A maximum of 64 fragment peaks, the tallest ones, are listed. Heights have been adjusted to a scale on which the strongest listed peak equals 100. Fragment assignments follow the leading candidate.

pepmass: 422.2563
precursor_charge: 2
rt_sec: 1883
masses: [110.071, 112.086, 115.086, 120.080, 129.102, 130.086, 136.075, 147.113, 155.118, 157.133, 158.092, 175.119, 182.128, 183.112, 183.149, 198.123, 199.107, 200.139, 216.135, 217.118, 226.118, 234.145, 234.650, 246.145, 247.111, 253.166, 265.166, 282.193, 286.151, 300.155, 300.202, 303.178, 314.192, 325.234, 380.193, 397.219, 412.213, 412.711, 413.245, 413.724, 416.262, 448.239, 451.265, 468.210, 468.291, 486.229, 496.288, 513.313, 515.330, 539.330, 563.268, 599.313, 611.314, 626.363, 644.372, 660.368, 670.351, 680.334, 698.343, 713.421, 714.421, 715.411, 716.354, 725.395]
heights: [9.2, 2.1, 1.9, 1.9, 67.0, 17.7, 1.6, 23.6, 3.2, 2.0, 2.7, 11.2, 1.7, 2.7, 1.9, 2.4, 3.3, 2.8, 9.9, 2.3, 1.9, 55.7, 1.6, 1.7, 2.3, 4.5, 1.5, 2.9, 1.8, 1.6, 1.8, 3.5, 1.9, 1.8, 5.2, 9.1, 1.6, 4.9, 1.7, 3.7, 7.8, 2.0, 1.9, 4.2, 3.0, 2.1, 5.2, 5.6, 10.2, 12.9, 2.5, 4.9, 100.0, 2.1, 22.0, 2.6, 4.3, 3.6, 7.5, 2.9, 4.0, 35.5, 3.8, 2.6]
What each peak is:
175.12	y1
303.18	y3
416.26	y4
515.33	y5
644.37	y6
715.41	y7
200.14	b2
158.09	y1-NH3
286.15	y3-NH3
626.36	y6-H2O
182.13	b2-H2O
183.11	b2-NH3
112.09	imm(R-NH3)
Assignment: KAEVIAGR
Est. probability: 99%
Mods: none | Elemental formula: C36H66N12O11 | Mass error: +0.8 ppm | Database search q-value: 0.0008 | Precursor neutral mass: 842.498 Da | Termini: one end was not made by the enzyme | Order not shown by the fragments: A6-G7

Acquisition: Digestion was done with trypsin. Recorded with HCD fragmentation (instrument: Orbitrap Exploris 480).